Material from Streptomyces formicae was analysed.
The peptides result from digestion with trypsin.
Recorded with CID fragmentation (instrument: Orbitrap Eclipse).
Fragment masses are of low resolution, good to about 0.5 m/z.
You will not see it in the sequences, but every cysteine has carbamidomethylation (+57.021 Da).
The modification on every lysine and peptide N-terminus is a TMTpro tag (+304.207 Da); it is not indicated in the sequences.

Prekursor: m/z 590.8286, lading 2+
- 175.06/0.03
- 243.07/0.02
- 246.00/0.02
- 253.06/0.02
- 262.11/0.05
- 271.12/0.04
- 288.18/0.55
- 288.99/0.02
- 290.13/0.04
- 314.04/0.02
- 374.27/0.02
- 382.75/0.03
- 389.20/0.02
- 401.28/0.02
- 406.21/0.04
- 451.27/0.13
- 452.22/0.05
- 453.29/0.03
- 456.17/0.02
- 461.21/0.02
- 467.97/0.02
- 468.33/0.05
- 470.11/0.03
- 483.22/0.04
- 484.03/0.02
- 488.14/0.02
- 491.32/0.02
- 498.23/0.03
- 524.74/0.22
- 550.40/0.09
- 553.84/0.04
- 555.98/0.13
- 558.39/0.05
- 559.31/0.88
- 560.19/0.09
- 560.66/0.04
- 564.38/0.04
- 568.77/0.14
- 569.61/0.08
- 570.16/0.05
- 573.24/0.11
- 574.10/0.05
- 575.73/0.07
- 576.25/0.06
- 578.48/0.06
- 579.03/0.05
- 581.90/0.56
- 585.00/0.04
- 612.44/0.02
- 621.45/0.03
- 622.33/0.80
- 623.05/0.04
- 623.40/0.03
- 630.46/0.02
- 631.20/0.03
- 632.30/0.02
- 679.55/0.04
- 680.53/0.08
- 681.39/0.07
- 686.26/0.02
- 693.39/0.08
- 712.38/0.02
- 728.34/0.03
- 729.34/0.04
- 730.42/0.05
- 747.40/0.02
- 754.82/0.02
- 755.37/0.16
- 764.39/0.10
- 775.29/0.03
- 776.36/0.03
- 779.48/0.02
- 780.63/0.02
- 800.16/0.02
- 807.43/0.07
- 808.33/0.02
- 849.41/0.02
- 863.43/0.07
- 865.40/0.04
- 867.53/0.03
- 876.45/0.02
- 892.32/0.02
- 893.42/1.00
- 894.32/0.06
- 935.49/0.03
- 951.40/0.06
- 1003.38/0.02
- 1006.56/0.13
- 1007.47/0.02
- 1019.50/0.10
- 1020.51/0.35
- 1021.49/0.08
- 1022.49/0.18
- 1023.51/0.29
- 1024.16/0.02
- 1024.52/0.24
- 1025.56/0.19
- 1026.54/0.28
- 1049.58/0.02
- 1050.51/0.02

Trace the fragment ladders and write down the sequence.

The precursor sits at m/z 590.8286 with charge 2+, so the neutral mass is 1179.643 Da.

y series, C-terminal end first, starting from the mass of water plus a proton (19.018):
y1 175.06: +156.04 = R
y2 288.18: +113.12 = L/I
y(n) 559.31: +271.13 = a gap that could be D + R
y(n) 775.29: +215.98 = a gap that could be D + T, or E + S
Last y -> MH+ (whole peptide): 405.36 = T with the terminal +304.21

b ladder as read from the N-terminus, with a proton (1.007) as the base:
b1 406.21: +405.20 = T with the terminal +304.21
b3 622.33: +216.12 = a gap that could be D + T, or E + S
b4 693.39: +71.06 = A
b5 764.39: +71.00 = A
b6 893.42: +129.03 = E
b7 1006.56: +113.14 = L/I
(MH+ - H2O) less the final b ion: 156.08 = R

Reading, N- to C-terminus: T<gap 216.12>AAELR (unresolved stretches are given as masses). Mass does not tell L from I, so L stands for either.

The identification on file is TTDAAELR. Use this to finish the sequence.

216.12 = TD (calculated 216.075)
Peptide mass: 1179.642 Da (calculated).

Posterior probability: 98%
Annotation: 175.06 = y1, 288.18 = y2, 406.21 = b1, 559.31 = y5, 560.19 = y5 M+1, 581.90 = parent-H2O(2+), 622.33 = b3, 693.39 = b4, 764.39 = b5, 775.29 = y7, 865.40 = a6, 893.42 = b6, 894.32 = b6 M+1, 1006.56 = b7, 1007.47 = b7 M+1